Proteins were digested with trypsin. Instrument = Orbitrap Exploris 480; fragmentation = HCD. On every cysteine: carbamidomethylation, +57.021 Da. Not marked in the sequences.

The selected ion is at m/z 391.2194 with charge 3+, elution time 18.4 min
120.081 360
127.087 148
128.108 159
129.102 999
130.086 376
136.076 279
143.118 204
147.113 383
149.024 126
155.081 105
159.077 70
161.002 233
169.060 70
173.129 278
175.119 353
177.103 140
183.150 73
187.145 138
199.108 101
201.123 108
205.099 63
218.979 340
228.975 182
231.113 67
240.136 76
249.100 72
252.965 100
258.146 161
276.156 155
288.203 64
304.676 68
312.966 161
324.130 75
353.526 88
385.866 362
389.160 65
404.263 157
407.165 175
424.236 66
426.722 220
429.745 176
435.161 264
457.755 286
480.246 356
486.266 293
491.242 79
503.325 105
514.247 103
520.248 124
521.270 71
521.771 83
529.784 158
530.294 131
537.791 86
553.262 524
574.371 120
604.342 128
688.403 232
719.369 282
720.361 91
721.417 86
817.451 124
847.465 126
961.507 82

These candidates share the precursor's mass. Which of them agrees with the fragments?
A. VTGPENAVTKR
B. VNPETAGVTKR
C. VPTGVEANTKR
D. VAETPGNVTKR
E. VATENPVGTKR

Option A, VTGPENAVTKR.

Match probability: 99%
What each peak is:
m/z 173.129: a(2)
m/z 175.119: y(1)
m/z 201.123: b(2)
m/z 240.136: b(3)-18
m/z 258.146: b(3)
m/z 404.263: y(3)
m/z 457.755: y(8)^2
m/z 486.266: y(9)^2
m/z 503.325: y(4)
m/z 574.371: y(5)
m/z 688.403: y(6)
m/z 817.451: y(7)